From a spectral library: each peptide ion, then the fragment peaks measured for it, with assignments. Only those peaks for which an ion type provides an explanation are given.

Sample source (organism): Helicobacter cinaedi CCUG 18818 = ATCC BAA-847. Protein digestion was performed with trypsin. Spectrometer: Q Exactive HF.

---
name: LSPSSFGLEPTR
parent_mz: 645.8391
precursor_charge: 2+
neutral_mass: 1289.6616
masses: [120.081, 157.097, 158.092, 167.081, 173.129, 175.119, 185.092, 201.123, 207.112, 235.107, 254.113, 272.124, 356.192, 373.221, 419.193, 444.732, 484.253, 502.261, 536.772, 545.780, 589.297, 615.344, 672.367, 819.434, 888.453, 906.466, 975.497, 993.499, 1090.553, 1177.580]
heights: [53, 332, 31, 120, 170, 262, 350, 136, 37, 26, 261, 136, 109, 459, 23, 70, 30, 216, 52, 326, 45, 209, 837, 544, 55, 963, 88, 999, 533, 60]
ann: ["Imm-F", "SP-CO internal", "y(1)-NH3", "SP-H2O internal", "a(2)", "y(1)", "SP internal", "b(2)", "SF-CO internal", "SF internal", "SPS-H2O internal", "SPS internal", "y(3)-NH3", "y(3)", "PSSF internal", "y(8)-H2O²⁺", "y(4)-H2O", "y(4)", "y(10)-H2O²⁺", "y(10)²⁺", "y(11)²⁺", "y(5)", "y(6)", "y(7)", "y(8)-H2O", "y(8)", "y(9)-H2O", "y(9)", "y(10)", "y(11)"]
ID confidence: very strong

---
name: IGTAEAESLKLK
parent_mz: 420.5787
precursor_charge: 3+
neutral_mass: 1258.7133
masses: [102.055, 129.102, 130.087, 143.118, 147.113, 171.113, 242.186, 260.197, 270.108, 288.119, 388.292, 450.264, 494.787, 501.378, 545.308, 564.815, 588.409, 717.448, 788.486, 899.514, 917.533, 988.574]
heights: [161, 999, 301, 87, 381, 192, 101, 157, 75, 89, 123, 68, 54, 74, 58, 71, 244, 174, 352, 69, 232, 122]
ann: ["Imm-E", "y(1)-H2O", "y(1)-NH3", "a(2)", "y(1)", "b(2)", "y(2)-H2O", "y(2)", "AES-H2O internal", "AES internal", "y(3)", "y(8)-H2O²⁺", "y(9)²⁺", "y(4)", "y(10)²⁺", "y(11)-H2O²⁺", "y(5)", "y(6)", "y(7)", "y(8)-H2O", "y(8)", "y(9)"]
ID confidence: very strong